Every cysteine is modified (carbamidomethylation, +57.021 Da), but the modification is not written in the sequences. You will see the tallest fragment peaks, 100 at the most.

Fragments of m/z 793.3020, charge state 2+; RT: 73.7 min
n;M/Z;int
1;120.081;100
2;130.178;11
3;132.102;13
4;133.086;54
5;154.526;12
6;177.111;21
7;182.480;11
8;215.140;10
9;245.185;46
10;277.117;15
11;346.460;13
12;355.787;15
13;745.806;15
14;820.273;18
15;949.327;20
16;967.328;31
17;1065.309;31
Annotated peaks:
132.102	y_1
245.185	y_2
1065.309	b_8
967.328	b_8-H3PO4
277.117	FE internal
120.081	imm F
Candidates, best first: {"FFDS(ph)EDEDFEIL": "85%"}
Mods: phosphorylation on S4
Precursor mass error: -0.9 ppm
Explained intensity: 54%
Bonds covered: 3 of 11
Protein match: Cysteine protease ATG4B (ATG4B, Q9Y4P1)
Taxon: Homo sapiens
Specificity: one end was not made by the enzyme
Order not shown by the fragments: F1-D8, F9-E10

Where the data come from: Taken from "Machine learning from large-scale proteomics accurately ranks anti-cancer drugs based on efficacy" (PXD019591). The biological source of the sample is Homo sapiens. Sample conditions: material: cancer cell line. Protease used: trypsin. The instrument used was Q Exactive Plus.